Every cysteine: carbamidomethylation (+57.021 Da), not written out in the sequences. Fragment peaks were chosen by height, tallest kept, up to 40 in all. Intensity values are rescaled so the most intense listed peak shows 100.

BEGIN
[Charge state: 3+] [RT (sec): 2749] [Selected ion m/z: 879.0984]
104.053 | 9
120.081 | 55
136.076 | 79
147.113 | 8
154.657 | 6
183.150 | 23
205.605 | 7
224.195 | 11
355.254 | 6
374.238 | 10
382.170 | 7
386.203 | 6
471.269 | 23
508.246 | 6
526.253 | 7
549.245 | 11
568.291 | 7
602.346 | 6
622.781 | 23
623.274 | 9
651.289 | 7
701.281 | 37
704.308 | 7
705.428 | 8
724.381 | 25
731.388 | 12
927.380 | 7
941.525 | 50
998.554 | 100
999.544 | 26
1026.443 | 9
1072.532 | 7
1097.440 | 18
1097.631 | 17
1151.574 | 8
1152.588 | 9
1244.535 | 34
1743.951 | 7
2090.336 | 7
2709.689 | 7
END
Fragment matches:
ion	m/z
y1+	147.113
y3+	374.238
y5+	602.346
y6+	731.388
y8+	941.525
y8++	471.269
y9+	998.554
y10+	1097.631
b6+	701.281
b8+	927.380
b9+	1026.443
b10++	549.245
b11+	1244.535
b11++	622.781
b12++	704.308
int(DH[Oxidation]L)	382.170
int(PIEEV)	568.291
immonium M	104.053
immonium F	120.081
immonium Y	136.076
Putative peptide: GDFDH[Oxidation]LPEVAFYMVGPIEEVVQK (fairly high)
Modifications: oxidation on H5
Chemical formula: C121H179N27O37S
Neutral mass: 2634.273 Da
Specificity: one end was not made by the enzyme

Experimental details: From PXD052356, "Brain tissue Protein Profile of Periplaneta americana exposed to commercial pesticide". In terms of species, the sample is from Periplaneta americana. Proteome of brain tissue from American cockroaches killed by exposure to a commercial pesticide (Laxman Rekha) was profiled to identify proteins expressed under pesticide stress. A single pooled brain lysate from treated insects was analysed. Brain lysate in urea/thiourea buffer, TCEP/DTT reduction, trypsin digestion, desalting; EASY-nLC 1200 with PepMap C18 50 cm column, 60 min gradient; Q Exactive Plus Orbitrap, m/z 350-2000. Experimental condition: material: brain tissue; treatment: commercial pesticide (Laxman Rekha). Proteins were cut into peptides with trypsin. MS/MS fragmentation: HCD.